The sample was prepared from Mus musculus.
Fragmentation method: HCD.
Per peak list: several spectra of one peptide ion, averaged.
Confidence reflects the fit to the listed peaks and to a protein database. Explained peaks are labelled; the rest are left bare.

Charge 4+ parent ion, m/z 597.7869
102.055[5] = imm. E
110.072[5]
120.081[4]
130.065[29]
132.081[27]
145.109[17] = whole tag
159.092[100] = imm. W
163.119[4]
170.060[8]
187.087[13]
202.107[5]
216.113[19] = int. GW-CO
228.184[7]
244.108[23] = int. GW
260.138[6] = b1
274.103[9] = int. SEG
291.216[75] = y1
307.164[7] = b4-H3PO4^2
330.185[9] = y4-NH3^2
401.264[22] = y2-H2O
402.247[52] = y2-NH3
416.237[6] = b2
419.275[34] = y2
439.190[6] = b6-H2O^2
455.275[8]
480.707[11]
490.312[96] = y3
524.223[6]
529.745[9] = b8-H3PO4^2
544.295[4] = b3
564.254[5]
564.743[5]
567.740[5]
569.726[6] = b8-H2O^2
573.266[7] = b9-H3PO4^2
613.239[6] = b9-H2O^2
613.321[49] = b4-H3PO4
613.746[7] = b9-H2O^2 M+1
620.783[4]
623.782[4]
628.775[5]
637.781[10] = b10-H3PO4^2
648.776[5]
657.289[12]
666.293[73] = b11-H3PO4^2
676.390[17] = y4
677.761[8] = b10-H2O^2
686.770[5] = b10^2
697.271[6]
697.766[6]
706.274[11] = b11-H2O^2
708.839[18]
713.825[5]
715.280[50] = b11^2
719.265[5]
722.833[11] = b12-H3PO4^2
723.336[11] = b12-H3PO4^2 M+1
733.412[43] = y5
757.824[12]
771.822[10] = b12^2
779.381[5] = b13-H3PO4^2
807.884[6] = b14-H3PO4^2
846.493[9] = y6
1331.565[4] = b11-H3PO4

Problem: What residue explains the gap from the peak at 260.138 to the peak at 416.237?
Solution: Here the gap is 156.099, a match for arginine (R) with its residue mass of 156.101.

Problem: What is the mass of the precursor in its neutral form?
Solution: 2387.118 Da, i.e. (m/z − 1.00728) × 4.

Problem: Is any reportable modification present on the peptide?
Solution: Yes. To report: an iTRAQ 4-plex tag on the N-terminus, phosphorylation on S4, carbamidomethylation on C8 and an iTRAQ 4-plex tag on K18.

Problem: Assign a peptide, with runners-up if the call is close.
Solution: [iTRAQ4plex]-DRQS[Phospho]PSTC[Carbamidomethyl]SEGLLGWAQK[iTRAQ4plex]
ID confidence: high
Alternatives: none in contention

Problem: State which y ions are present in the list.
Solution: y1, y2, y3, y4, y5 and y6.

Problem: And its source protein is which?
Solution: 182 kDa tankyrase-1-binding protein (Tnks1bp1, P58871), residues 710 to 727.

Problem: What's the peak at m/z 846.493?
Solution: m/z 846.493 is identified as y6, representing the last 6 residues (LGWAQK), charge 1+.

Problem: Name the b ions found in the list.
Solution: b1, b2, b3, b10, b11 and b12.